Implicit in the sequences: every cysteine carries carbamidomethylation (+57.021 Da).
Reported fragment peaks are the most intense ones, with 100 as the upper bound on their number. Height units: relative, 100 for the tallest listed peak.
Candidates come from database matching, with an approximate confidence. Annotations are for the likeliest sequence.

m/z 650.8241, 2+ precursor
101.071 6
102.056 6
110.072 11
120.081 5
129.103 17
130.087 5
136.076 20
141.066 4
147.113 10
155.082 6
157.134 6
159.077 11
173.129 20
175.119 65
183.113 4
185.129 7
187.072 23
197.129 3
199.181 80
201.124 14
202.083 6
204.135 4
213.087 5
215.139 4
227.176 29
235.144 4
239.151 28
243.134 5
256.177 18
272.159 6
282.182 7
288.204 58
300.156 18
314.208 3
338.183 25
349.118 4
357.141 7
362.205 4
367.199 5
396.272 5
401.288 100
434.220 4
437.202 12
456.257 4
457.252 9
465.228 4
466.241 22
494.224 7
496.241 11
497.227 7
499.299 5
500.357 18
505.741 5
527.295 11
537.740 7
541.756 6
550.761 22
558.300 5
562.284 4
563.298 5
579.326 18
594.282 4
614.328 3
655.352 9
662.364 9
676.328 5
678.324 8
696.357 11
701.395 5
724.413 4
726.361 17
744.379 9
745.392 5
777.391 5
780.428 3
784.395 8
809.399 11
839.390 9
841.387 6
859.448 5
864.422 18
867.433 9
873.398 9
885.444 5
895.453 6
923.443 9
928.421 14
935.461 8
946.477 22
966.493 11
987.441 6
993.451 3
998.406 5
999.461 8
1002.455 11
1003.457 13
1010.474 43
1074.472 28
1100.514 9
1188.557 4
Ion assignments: 101.071 Q immonium; 136.076 Y immonium; 175.119 y1; 199.181 a2; 227.176 b2; 314.208 b3; 338.183 y2; 349.118 int SNM[Oxidation]; 437.202 y6^2; 466.241 y3; 494.224 y7^2; 505.741 y8-CH4SO^2; 537.740 y8^2; 562.284 y9-CH4SO^2; 579.326 y4; 594.282 y9^2; 662.364 y5-CH4SO; 726.361 y5; 809.399 y6-CH4SO; 873.398 y6; 923.443 y7-CH4SO; 987.441 y7; 1010.474 y8-CH4SO; 1074.472 y8
Best match: LLSNM[Oxidation]M[Oxidation]LQYR (almost certain, 99%)
Matched intensity: 36%; Cleavages seen: 9 of 9; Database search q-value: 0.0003; Protein match: Proteasome subunit beta type-8 (Psmb8, P28063); Position in protein: 154-163; Organism: Mus musculus; Precursor neutral mass: 1299.634 Da

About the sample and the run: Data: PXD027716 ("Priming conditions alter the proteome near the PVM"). Species of origin: Mus musculus. Methanol-fixed infected cells (2 h post-infection) stained for GBP2 and T. gondii; AutoSTOMP 2-photon photo-biotinylation of target regions; urea/SDS lysis, streptavidin bead enrichment, SDS elution, trypsin digestion; label-free LC-MS/MS on Q Exactive HF. Conditions of this sample: strain: T. gondii ME49 expressing GFP and luciferase; material: bone marrow-derived dendritic cells; treatment: Toxoplasma gondii infection; time: 2 h post-infection. For digestion, trypsin was used. Peptides were fragmented with HCD and the spectra were recorded on Q Exactive HF.